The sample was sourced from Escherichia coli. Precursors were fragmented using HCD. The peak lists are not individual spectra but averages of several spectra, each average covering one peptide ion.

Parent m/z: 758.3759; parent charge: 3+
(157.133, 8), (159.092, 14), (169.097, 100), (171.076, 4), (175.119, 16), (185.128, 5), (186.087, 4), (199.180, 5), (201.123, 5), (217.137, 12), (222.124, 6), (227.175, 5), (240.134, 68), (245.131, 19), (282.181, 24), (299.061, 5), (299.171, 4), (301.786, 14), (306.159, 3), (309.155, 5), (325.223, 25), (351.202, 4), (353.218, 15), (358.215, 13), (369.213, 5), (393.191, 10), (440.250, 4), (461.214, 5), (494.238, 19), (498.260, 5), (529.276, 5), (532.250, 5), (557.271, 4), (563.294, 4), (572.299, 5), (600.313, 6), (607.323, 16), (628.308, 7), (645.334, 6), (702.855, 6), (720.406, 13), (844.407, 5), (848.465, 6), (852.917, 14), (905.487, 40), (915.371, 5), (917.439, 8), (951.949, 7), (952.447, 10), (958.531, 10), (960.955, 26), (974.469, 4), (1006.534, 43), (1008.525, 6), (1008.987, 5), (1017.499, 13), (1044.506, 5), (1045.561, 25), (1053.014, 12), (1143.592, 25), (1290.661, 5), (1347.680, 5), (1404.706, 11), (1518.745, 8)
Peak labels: 169.097: b(2), 240.134: b(3), 1006.534: y(9), 905.487: y(8), 960.955: y(17)++, 1143.592: y(10), 325.223: a(4), 282.181: int(PAL), 494.238: y(4), 607.323: y(5), 175.119: y(1), 353.218: b(4), 159.092: immonium W, 852.917: y(15)++, 720.406: y(6), 1017.499: y(18)++, 1053.014: y(19)++, 1404.706: y(13), 952.447: y(17)-NH3++, 393.191: y(3), 1518.745: y(14), 157.133: int(AL-CO), 917.439: y(16)++, 951.949: y(17)-H2O++, 702.855: y(13)++, 222.124: b(3)-H2O, 848.465: y(7), 572.299: y(10)++, 185.128: int(AL), 201.123: int(LS), 1347.680: y(12), 1290.661: y(11), 369.213: int(PALS), 1044.506: y(19)-NH3++, 498.260: int(PALSE), 844.407: y(15)-NH3++, 1008.987: y(18)-NH3++, 227.175: int(LL), 199.180: int(LL-CO), 563.294: y(10)-H2O++, 299.171: int(GQL), 186.087: int(GQ), 440.250: b(5), 306.159: y(2)
Likeliest peptide: APALSEWNGGFHTGQLLTSMR (prob. 99%)
Modifications: none; Matched intensity: 80%; Order not fixed by the main ion series: A1-P2